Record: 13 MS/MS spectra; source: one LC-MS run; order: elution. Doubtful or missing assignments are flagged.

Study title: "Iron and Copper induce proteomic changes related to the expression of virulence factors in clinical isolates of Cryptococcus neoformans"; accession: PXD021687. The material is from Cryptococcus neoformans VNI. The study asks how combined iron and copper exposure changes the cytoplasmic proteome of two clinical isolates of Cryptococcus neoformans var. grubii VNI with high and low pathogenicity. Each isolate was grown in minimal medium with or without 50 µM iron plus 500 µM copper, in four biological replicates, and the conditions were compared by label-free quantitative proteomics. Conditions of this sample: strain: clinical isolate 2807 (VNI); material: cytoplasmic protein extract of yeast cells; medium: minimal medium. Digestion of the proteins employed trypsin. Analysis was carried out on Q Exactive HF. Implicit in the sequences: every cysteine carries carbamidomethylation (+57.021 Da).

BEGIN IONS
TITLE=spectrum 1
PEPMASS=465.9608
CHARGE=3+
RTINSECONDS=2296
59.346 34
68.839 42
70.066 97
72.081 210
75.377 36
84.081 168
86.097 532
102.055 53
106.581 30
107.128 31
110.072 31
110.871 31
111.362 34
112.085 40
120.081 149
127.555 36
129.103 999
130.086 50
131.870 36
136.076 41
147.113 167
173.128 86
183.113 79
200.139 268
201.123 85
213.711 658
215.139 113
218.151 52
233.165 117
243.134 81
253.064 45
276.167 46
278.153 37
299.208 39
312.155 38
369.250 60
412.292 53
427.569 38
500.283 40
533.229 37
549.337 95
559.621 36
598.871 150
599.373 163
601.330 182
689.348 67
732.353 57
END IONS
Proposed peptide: AKVLGVKVTNPAAK
Probability: 99%
Also possible: -
Bonds covered: 7 of 13
From protein: Large subunit ribosomal protein L32e (CNAG_06222, J9W2U5)
Fragment matches:
70.066 imm P
72.081 imm V
84.081 imm K-NH3
86.097 imm L/I
129.103 y1-H2O
130.086 y1-NH3
147.113 y1
183.113 b2-NH3
200.139 b2
201.123 y2-NH3
218.151 y2
299.208 b3
369.250 int(VLGV)
412.292 b4
500.283 y5
549.337 y11 2+
598.871 y12 2+
599.373 y12 2+ isotope
601.330 y6

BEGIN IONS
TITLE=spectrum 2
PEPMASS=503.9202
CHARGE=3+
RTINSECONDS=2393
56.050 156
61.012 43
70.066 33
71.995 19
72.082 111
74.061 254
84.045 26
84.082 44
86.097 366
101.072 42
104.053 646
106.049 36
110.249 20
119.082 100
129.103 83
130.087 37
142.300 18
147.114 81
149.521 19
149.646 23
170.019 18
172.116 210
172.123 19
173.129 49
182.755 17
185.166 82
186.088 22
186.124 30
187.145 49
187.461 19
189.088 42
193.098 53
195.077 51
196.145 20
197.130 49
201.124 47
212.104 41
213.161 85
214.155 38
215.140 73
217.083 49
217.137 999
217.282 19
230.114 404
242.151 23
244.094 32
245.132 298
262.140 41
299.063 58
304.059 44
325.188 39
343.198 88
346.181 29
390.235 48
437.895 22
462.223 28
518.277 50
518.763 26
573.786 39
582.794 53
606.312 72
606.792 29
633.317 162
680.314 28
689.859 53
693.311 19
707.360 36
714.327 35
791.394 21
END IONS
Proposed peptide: MLTQITDTTDKDK
Probability: 99%
Also possible: -
Bonds covered: 10 of 12
From protein: Dihydroxyacetone kinase (CNAG_02799, J9VIA1)
Fragment matches:
74.061 y1 2+
84.045 imm Q-NH3
84.082 imm K-NH3
86.097 imm L/I
101.072 imm Q
104.053 imm M
129.103 y1-H2O
130.087 y1-NH3
147.114 y1
187.145 int(LT-CO)
189.088 int(TD-CO)
197.130 int(LT-H2O)
212.104 int(TQ-H2O)
214.155 int(QI-CO)
215.140 int(LT)
217.083 int(TD)
217.137 a2
230.114 int(TQ)
242.151 int(QI)
245.132 b2
262.140 y2
325.188 int(LTQ-H2O)
343.198 int(LTQ)
346.181 b3
390.235 y3
462.223 y8 2+
518.763 y9 2+
573.786 y10-H2O 2+
582.794 y10 2+
606.312 y5
633.317 y11 2+
689.859 y12 2+
707.360 y6

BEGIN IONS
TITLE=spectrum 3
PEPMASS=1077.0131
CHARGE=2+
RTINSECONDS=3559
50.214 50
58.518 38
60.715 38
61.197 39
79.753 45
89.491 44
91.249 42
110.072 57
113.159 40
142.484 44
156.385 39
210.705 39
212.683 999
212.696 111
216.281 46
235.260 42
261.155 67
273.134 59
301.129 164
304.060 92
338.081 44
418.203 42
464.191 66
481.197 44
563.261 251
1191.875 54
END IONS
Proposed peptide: HYYVPSDPAEDDKYVINK
Probability: 60%
Also possible: -
Fragment matches:
110.072 imm H
261.155 y2
273.134 a2
301.129 b2
464.191 b3
563.261 b4

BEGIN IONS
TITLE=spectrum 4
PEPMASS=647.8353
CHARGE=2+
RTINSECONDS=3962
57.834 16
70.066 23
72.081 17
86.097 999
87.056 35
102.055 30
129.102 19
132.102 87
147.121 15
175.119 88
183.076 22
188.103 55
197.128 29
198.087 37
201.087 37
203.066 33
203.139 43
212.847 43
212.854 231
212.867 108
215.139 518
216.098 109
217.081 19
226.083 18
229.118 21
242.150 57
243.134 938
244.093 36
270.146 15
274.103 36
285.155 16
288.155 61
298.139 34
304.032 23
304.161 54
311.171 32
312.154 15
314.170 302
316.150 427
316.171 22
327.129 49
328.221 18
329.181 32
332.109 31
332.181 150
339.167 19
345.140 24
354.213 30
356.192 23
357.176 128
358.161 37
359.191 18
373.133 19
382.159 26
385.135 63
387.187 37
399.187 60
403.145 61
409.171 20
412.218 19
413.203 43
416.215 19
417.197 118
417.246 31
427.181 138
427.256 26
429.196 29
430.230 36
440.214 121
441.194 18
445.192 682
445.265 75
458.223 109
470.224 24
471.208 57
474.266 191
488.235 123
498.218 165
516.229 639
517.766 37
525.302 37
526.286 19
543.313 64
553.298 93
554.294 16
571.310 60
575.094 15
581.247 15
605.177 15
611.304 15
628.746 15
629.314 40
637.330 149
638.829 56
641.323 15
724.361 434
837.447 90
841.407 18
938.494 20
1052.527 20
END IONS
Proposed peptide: LENTLSYGLER
Probability: 99%
Also possible: -
Bonds covered: 9 of 10
From protein: Coatomer subunit beta' (CNAG_04074, J9VLV1)
Fragment matches:
86.097 imm L/I
87.056 imm N
102.055 imm E
175.119 y1
188.103 int(NT-CO)
198.087 int(NT-H2O)
215.139 a2
216.098 int(NT)
226.083 int(EN-H2O)
243.134 b2
244.093 int(EN)
304.161 y2
327.129 int(ENT-H2O)
329.181 a3
339.167 b3-H2O
345.140 int(ENT)
357.176 b3
416.215 int(NTLS)
417.246 y3
430.230 a4
440.214 b4-H2O
441.194 b4-NH3
458.223 b4
474.266 y4
517.766 y9-H2O 2+
543.313 a5
553.298 b5-H2O
571.310 b5
637.330 y5
638.829 precursor-H2O 2+
724.361 y6
837.447 y7
938.494 y8
1052.527 y9

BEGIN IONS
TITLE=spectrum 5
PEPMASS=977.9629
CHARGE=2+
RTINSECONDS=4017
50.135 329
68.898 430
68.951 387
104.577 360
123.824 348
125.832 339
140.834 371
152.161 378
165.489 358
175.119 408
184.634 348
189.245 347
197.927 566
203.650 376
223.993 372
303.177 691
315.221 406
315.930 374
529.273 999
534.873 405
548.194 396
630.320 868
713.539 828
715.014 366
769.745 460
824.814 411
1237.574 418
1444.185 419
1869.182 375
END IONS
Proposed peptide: CSWNVNTALAHATPEQR
Probability: 90%
Also possible: -
Bonds covered: 5 of 16
From protein: (2E,6E)-farnesyl diphosphate synthase (CNAG_02084, J9VSY8)
Fragment matches:
175.119 y1
303.177 y2
529.273 y4
548.194 b4
630.320 y5

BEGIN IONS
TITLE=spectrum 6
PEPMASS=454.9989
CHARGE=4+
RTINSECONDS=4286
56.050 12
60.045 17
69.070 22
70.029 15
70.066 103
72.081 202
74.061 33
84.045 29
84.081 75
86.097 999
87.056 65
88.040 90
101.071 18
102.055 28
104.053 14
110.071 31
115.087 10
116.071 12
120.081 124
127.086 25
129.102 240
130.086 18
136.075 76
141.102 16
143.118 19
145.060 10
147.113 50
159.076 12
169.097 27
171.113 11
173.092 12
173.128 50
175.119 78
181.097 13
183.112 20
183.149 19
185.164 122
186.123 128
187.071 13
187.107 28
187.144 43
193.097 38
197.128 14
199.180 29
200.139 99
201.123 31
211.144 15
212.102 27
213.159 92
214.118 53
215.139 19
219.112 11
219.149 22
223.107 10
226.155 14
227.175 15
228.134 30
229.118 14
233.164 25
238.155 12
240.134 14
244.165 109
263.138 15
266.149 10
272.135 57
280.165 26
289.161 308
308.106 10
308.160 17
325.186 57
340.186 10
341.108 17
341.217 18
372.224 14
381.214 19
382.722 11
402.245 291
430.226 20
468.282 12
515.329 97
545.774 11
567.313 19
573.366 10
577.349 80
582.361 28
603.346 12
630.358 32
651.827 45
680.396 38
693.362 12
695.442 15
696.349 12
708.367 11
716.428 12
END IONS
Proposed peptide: NVKPLEKFCADLINR
Probability: 90%
Also possible: -
Bonds covered: 6 of 14
From protein: Small subunit ribosomal protein S20 (CNAG_01628, J9VU89)
Fragment matches:
70.066 imm P
72.081 imm V
84.045 imm E-H2O
84.081 imm K-NH3
86.097 imm L/I
87.056 a1
88.040 imm D
102.055 imm E
120.081 imm F
159.076 int(AD-CO)
175.119 y1
183.149 int(PL-CO)
186.123 a2
187.071 int(AD)
199.180 int(LI-CO)
200.139 int(IN-CO)
201.123 int(DL-CO)
211.144 int(PL)
214.118 b2
226.155 int(KP)
227.175 int(LI)
228.134 int(IN)
229.118 int(DL)
272.135 y2-NH3
289.161 y2
308.106 int(FC)
325.186 b3-NH3
340.186 int(PLE)
341.217 int(LIN)
402.245 y3
468.282 int(KPLE)
515.329 y4
630.358 y5
651.827 b11 2+
708.367 b12 2+

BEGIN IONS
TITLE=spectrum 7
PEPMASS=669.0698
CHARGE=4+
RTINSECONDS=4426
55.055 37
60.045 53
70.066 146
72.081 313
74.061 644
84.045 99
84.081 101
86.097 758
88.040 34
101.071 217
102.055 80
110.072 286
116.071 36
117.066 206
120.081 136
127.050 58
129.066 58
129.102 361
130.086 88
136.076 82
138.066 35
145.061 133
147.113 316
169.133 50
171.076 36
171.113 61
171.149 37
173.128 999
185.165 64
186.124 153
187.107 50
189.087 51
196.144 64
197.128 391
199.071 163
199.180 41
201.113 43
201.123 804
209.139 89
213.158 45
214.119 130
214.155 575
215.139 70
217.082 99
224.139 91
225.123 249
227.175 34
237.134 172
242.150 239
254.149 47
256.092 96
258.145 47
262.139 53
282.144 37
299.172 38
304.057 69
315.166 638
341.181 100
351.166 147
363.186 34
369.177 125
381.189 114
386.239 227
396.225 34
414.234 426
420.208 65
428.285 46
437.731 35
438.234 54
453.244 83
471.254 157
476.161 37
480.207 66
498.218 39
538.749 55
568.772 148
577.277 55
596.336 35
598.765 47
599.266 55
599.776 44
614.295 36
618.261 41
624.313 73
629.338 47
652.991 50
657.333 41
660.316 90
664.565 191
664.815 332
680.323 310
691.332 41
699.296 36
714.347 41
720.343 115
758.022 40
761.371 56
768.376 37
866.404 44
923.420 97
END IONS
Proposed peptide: QLGSESDVQGHDSSTTGLIHWYQK
Probability: 99%
Also possible: -
Bonds covered: 12 of 23
From protein: Glucose-6-phosphate isomerase (CNAG_03916, J9VJ43)
Fragment matches:
60.045 imm S
72.081 imm V
74.061 y1 2+
84.045 imm E-H2O
84.081 imm K-NH3
86.097 imm L/I
88.040 imm D
101.071 a1
102.055 imm E
110.072 imm H
129.102 y1-H2O
130.086 y1-NH3
136.076 imm Y
147.113 y1
214.155 a2
224.139 b2-H2O
225.123 b2-NH3
242.150 b2
258.145 y2-NH3
282.144 b3-NH3
299.172 b3
369.177 b4-NH3
381.189 y5 2+
437.731 y6 2+
438.234 y3
498.218 b5-NH3
577.277 y15 3+
618.261 b12-H2O 2+
624.313 y4
652.991 y17 3+
664.565 precursor-H2O 4+
664.815 precursor-NH3 4+
691.332 y18 3+
699.296 b7-H2O
720.343 y19 3+
761.371 y5
768.376 y13 2+

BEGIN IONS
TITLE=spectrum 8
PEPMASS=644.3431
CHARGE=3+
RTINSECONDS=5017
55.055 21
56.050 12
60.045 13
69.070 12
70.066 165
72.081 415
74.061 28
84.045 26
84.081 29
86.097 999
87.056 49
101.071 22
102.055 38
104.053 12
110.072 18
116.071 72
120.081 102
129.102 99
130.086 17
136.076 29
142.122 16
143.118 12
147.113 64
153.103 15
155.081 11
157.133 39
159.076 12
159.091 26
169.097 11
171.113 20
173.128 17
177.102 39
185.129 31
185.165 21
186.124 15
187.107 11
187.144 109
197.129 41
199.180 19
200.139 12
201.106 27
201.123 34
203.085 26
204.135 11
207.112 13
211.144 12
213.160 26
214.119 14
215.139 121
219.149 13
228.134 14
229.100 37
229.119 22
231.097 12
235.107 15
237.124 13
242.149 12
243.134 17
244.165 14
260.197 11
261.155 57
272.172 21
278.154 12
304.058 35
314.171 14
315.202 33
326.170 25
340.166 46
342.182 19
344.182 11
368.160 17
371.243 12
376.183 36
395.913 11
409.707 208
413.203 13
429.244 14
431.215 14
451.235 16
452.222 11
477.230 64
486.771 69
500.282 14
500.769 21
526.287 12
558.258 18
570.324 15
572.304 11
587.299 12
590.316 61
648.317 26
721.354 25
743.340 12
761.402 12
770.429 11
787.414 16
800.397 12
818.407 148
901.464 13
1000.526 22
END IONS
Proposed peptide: HHGIEPFLVFDGGPLPAK
Probability: 35%
Also possible: -
Fragment matches:
70.066 imm P
72.081 imm V
74.061 y1 2+
84.045 imm E-H2O
84.081 imm K-NH3
86.097 imm L/I
102.055 imm E
110.072 imm H
120.081 imm F
129.102 y1-H2O
130.086 y1-NH3
143.118 int(GI-CO)
147.113 y1
155.081 int(GP)
169.097 int(PA)
171.113 int(GI)
185.165 int(LV-CO)
200.139 y2-H2O
201.123 y2-NH3
211.144 int(PL)
213.160 int(LV)
215.139 int(IE-CO)
243.134 int(IE)
315.202 y3
409.707 b7 2+
451.235 y9 2+
500.769 y10 2+
800.397 b7-H2O
818.407 b7
901.464 y9
1000.526 y10

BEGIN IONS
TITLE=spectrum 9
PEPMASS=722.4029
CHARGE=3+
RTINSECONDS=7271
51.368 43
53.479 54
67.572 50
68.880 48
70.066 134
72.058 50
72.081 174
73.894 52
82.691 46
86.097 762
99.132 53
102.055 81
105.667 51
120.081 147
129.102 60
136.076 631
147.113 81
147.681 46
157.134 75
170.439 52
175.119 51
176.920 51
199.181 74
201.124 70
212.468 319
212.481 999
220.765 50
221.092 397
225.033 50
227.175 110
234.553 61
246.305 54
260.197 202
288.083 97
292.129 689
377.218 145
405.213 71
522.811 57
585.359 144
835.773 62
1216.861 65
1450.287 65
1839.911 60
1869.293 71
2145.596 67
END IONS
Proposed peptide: YGALSIIDGAHAIGQIPLDIK
Probability: 90%
Also possible: -
Bonds covered: 6 of 20
From protein: Aminotransferase class V domain-containing protein (CNAG_06036, J9W2C4)
Fragment matches:
70.066 imm P
86.097 imm L/I
129.102 y1-H2O
136.076 imm Y
147.113 y1
199.181 int(II-CO)
201.124 int(LS)
221.092 b2
227.175 int(II)
260.197 y2
292.129 b3
377.218 a4
405.213 b4
585.359 y5

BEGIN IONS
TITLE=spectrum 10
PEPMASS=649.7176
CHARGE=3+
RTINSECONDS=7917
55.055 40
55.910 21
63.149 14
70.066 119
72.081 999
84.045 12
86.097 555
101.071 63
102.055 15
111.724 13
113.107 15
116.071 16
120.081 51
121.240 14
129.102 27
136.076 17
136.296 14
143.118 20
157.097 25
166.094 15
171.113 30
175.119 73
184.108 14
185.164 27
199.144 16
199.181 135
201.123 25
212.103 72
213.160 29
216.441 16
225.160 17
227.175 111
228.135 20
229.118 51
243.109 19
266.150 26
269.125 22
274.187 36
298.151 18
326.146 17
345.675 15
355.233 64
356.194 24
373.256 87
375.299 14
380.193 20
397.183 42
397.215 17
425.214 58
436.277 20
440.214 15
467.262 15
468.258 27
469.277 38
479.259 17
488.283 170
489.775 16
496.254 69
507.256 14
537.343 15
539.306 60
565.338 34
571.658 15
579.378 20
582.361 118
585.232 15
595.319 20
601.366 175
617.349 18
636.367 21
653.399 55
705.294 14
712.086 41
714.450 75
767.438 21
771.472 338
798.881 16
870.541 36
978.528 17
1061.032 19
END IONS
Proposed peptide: ILQNLAGGPNVVGLLDVVR
Probability: 99%
Also possible: -
Bonds covered: 15 of 18
From protein: Casein kinase II subunit alpha (CNAG_05694, J9VNH4)
Fragment matches:
70.066 imm P
72.081 imm V
84.045 imm Q-NH3
86.097 imm L/I
101.071 imm Q
129.102 int(VG-CO)
143.118 int(GL-CO)
157.097 int(VG)
171.113 int(GL)
175.119 y1
184.108 int(PN-CO)
199.144 int(VV)
199.181 a2
201.123 int(LD-CO)
212.103 int(PN)
227.175 b2
228.135 int(NL)
229.118 int(LD)
243.109 int(QN)
269.125 int(GPN)
274.187 y2
326.146 int(GGPN)
355.233 b3
356.194 int(LQN)
373.256 y3
467.262 int(PNVVG)
469.277 b4
488.283 y4
565.338 b5-NH3
582.361 b5
601.366 y5
636.367 b6-NH3
653.399 b6
714.450 y6
767.438 b8
771.472 y7
870.541 y8
978.528 b10

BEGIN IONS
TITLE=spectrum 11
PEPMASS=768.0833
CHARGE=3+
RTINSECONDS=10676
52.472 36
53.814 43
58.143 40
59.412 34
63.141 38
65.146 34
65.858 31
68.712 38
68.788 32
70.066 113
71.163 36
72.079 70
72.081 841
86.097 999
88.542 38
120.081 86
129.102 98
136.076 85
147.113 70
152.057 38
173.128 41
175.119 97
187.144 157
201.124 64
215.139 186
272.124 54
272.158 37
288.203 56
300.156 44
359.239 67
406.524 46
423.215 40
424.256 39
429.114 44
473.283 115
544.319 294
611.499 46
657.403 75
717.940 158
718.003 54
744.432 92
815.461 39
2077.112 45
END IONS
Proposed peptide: LTPSTIEFDLVGVDASIANALR
Probability: 90%
Also possible: -
Bonds covered: 8 of 21
From protein: DNA-directed RNA polymerases I and III subunit RPAC1 (CNAG_01179, J9VTD6)
Fragment matches:
70.066 imm P
72.081 imm V
86.097 imm L/I
120.081 imm F
173.128 int(SI-CO)
175.119 y1
187.144 a2
201.124 int(SI)
215.139 b2
272.124 int(GVD)
272.158 int(ASI)
288.203 y2
359.239 y3
473.283 y4
544.319 y5
657.403 y6
744.432 y7

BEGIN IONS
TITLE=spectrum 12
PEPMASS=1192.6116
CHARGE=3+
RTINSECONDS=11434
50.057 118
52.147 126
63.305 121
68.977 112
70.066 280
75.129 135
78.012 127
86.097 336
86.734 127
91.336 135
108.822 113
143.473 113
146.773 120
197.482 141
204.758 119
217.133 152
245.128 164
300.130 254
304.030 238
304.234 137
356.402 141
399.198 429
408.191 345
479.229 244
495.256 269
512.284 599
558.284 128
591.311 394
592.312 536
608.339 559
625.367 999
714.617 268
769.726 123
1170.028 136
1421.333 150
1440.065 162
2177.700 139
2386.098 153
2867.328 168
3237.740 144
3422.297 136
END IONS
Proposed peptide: ANNVLLPDEYDPIMNSLLPFYALPIDTLEER
Probability: 60%
Also possible: -
Fragment matches:
70.066 imm P
86.097 imm L/I
300.130 b3
399.198 b4
408.191 int(PFY)
479.229 int(PFYA)
495.256 b5-NH3
512.284 b5
592.312 int(PFYAL)
608.339 b6-NH3
625.367 b6

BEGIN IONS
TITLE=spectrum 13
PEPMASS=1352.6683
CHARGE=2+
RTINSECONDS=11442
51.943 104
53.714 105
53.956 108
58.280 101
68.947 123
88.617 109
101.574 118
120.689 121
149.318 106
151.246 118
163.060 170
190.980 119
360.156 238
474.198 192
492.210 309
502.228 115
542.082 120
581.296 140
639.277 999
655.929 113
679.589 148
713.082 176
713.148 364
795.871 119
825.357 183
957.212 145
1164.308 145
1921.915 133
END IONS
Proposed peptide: (ac)-SFTNFWAGVPEGPPDPILGVTDAFK
Probability: 60%
Also possible: -
Fragment matches:
360.156 b3-H2O
474.198 b4-H2O
492.210 b4
581.296 y5
639.277 b5
825.357 b6